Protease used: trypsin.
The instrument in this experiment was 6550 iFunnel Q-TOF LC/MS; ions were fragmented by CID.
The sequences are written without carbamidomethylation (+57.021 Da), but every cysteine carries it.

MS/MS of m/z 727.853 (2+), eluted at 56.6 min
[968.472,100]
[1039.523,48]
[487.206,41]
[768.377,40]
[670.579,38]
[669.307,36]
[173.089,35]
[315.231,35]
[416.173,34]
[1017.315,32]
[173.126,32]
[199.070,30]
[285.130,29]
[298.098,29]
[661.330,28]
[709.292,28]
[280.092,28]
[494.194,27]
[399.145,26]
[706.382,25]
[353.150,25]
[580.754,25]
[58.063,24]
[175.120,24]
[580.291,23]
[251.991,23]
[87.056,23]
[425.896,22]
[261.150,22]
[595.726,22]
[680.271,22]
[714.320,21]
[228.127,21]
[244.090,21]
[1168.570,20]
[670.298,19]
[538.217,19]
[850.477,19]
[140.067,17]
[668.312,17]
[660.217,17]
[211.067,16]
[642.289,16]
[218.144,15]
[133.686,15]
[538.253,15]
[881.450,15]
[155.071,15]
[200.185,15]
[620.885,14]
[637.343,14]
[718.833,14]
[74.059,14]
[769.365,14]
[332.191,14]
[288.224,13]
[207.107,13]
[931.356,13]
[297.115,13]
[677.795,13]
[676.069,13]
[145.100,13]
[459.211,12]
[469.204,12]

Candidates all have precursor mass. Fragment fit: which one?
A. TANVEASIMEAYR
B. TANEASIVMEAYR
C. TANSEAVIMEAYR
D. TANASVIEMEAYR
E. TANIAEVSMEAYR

TANEASIVMEAYR, choice B. Series b and y, matched ions: 5 for A, 11 for B, 6 for C, 5 for D and 5 for E.

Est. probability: 99%
Marked peaks:
y8: 968.47
y9: 1039.52
b5: 487.21
y6: 768.38
y5: 669.31
b2: 173.09
b4: 416.17
b4-NH3: 399.15
y1: 175.12
N immonium: 87.06
y10: 1168.57
b7-NH3: 670.30
y12-H2O 2+: 668.31
y4: 538.25
y7: 881.45
precursor-H2O 2+: 718.83
a1: 74.06
b8-NH3: 769.37
a2: 145.10
b5-H2O: 469.20